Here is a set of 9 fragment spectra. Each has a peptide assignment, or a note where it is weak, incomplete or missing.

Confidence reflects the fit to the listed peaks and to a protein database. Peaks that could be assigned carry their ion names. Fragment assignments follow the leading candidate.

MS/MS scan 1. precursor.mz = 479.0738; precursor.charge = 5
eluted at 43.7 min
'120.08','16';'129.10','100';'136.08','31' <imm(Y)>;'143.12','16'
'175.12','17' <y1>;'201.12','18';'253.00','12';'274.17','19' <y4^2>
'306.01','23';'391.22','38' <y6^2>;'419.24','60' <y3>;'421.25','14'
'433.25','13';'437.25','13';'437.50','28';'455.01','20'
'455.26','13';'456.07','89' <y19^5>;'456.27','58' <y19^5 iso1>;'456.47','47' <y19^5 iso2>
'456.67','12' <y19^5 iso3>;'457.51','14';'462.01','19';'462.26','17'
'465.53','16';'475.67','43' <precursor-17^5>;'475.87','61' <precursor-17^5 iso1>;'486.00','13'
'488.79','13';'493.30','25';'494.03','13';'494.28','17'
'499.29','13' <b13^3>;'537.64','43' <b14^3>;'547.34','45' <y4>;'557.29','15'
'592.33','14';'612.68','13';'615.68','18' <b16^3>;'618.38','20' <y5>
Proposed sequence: DGIRRSTRPSKIKDYAKMIR
Estimated probability: 90%
Calculated monoisotopic mass: 2390.3329 Da

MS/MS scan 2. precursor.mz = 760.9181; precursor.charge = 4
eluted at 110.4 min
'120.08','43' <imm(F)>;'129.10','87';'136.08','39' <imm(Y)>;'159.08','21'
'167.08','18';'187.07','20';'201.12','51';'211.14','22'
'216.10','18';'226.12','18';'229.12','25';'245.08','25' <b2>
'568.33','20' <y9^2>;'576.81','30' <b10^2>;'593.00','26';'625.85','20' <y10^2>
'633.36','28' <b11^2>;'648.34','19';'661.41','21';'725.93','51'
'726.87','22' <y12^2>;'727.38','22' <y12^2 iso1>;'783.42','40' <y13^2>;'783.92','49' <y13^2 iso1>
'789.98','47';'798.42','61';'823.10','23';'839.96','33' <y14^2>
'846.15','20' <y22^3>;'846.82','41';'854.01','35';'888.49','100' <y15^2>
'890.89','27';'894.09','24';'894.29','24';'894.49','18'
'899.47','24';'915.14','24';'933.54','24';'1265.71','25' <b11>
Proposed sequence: DEFLAHRIGLIPLISDDVVDKIRYSR
Estimated probability: 90%
Calculated monoisotopic mass: 3039.6506 Da

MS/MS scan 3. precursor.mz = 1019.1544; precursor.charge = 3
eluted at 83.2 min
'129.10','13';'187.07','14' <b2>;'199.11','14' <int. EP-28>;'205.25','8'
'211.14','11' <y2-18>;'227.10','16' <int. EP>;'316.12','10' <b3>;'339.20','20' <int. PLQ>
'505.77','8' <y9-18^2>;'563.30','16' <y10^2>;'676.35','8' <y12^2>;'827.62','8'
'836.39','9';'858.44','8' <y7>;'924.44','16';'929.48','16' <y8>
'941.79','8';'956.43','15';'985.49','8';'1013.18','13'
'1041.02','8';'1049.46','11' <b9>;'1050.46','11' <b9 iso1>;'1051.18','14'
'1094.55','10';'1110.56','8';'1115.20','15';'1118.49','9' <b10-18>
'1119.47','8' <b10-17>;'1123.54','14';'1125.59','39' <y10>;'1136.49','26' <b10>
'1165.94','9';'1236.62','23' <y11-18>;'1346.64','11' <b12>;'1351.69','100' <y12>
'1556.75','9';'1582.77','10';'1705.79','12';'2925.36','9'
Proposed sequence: DAENSKQEFSPLQTEPEPVAETRNELP
Estimated probability: 90%
Calculated monoisotopic mass: 3054.4418 Da

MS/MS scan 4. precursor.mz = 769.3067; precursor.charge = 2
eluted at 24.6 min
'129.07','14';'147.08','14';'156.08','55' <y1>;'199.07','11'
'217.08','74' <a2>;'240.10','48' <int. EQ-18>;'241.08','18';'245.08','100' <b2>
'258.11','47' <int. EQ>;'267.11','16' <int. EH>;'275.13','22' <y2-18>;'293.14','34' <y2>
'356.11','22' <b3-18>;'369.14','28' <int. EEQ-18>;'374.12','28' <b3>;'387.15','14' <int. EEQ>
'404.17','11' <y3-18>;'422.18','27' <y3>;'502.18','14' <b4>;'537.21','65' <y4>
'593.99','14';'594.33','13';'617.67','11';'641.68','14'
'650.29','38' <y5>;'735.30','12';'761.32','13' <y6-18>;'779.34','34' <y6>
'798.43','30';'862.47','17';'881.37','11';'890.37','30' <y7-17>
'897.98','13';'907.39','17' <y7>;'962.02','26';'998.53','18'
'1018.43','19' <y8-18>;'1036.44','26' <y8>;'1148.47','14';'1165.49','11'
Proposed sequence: DEEQEQEIDEHH
Estimated probability: 99%
Calculated monoisotopic mass: 1536.5965 Da

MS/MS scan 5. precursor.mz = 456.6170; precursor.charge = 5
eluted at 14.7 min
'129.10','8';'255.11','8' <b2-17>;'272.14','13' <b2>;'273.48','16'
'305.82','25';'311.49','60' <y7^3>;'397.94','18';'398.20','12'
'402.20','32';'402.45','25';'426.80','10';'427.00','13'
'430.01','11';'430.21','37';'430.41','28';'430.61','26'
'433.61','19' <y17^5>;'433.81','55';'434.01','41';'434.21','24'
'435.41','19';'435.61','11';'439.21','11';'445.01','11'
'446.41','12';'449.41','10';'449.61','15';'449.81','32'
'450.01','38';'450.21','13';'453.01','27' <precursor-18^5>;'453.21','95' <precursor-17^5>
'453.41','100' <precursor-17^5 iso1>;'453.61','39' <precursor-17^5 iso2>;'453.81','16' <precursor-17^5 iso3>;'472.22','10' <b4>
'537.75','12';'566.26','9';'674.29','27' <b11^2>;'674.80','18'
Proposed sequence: DRAESDKERMETRDRDRN
Estimated probability: 60%

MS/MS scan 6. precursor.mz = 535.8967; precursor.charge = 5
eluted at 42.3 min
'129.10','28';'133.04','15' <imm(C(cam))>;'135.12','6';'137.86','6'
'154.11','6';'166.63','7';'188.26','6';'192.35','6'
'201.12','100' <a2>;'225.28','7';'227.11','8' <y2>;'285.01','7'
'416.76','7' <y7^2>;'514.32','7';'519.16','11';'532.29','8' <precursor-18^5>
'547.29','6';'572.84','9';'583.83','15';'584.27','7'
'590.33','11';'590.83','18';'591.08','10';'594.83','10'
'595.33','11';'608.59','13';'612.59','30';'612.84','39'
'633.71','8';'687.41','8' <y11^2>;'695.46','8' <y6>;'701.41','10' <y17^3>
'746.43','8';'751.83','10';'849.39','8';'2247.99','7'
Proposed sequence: DIC(cam)GKGFMHKKNIWKHKKVLHA
Estimated probability: 60%

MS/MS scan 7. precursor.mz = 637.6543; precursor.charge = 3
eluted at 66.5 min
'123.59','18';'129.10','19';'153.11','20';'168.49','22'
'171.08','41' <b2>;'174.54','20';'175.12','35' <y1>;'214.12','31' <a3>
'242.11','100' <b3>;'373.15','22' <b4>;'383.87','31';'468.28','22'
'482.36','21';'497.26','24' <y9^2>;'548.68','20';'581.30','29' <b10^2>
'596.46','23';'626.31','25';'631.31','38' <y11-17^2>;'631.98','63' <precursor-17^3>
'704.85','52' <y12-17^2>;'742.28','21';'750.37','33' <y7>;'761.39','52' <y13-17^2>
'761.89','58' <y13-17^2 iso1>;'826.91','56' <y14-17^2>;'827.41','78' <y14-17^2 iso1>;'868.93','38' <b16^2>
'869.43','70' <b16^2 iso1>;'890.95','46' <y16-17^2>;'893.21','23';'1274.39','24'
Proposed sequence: (ac)-AGAMLFERSRVSSSTNR
Estimated probability: 90%
Calculated monoisotopic mass: 1909.9428 Da

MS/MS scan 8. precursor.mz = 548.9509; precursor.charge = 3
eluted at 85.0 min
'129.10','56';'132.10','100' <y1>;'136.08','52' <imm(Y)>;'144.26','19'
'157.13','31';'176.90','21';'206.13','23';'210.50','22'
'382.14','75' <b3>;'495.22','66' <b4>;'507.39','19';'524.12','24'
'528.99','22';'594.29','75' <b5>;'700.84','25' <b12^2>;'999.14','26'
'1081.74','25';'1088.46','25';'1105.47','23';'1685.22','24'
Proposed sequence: DEHLVYNC(cam)GKLAIL
Estimated probability: 90%
Calculated monoisotopic mass: 1643.8341 Da

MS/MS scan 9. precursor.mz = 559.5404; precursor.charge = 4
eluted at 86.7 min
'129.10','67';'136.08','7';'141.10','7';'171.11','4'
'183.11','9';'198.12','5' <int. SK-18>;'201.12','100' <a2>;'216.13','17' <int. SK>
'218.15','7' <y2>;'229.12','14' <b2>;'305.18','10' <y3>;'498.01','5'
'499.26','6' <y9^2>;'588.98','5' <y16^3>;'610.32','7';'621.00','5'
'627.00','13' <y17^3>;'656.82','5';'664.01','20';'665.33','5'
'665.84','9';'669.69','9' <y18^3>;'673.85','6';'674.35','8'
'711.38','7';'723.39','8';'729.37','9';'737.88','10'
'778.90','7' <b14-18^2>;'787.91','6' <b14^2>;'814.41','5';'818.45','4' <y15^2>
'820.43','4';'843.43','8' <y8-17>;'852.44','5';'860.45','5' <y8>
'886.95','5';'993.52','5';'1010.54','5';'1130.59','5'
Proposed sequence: DLQNEVQRLAAHAQQVESKA
Estimated probability: 90%
Calculated monoisotopic mass: 2234.1404 Da

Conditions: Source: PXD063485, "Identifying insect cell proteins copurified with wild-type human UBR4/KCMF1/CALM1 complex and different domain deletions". Biological source: Trichoplusia ni. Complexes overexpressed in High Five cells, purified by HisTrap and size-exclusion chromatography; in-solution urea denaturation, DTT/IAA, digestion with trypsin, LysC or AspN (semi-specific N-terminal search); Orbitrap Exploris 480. Conditions of this sample: strain: High Five cells; material: purified recombinant human UBR4/KCMF1/CALM1 complex with copurified insect proteins; extract: HisTrap affinity and size-exclusion purification. The proteins were cleaved with Asp-N. Peptides were fragmented with HCD and the spectra were recorded on Orbitrap Exploris 480.